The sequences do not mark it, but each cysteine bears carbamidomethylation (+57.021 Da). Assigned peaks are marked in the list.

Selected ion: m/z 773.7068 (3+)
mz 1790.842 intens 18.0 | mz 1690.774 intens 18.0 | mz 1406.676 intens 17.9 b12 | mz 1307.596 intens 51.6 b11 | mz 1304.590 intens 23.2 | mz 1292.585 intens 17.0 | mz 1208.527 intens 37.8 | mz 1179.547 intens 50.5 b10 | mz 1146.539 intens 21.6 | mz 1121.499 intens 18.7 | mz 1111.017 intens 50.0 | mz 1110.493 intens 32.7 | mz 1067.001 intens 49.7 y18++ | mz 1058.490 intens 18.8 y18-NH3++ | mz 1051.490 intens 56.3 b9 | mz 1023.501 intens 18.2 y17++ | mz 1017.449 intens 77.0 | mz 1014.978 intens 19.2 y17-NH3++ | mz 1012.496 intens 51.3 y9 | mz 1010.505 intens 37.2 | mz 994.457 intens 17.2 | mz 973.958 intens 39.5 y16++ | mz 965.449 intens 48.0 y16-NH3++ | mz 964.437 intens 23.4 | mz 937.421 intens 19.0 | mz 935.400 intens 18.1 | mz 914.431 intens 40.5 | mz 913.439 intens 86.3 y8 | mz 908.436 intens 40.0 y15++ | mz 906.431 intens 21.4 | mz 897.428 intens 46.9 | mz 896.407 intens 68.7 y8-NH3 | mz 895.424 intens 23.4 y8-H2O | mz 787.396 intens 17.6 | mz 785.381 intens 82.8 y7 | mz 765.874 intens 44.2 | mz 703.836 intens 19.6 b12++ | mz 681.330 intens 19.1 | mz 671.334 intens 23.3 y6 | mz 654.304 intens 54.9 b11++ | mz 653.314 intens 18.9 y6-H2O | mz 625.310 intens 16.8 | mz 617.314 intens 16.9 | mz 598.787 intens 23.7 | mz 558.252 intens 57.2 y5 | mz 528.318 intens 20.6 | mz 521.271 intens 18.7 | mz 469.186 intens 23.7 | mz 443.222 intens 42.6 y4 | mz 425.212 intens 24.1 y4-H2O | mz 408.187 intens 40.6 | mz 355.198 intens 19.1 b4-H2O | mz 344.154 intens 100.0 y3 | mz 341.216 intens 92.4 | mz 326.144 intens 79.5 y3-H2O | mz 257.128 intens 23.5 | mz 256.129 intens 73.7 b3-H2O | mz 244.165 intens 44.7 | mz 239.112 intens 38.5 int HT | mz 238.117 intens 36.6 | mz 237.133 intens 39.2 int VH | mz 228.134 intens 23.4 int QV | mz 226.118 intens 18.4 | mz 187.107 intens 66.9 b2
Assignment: VSSVMDRFEQQVQNLDVHTS (99%)
Mods: none
Chemical formula: C97H155N29O35S
Share of listed intensity explained: 59%
Backbone bonds with an ion: 13 of 19
Protein match: Charged multivesicular body protein 1a (CHMP1A, Q9HD42)
Position in protein: 108-127
Species: Homo sapiens
Order taken from the database: V1-S2, D6-E9, H18-S20

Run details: The sample under study is from Homo sapiens. Sample conditions: strain: K562; treatment: none (nuclear proteome); extract: nuclear extract, FASP digest; method: label-free, UPS2 spike-in. Fragmentation technique: HCD.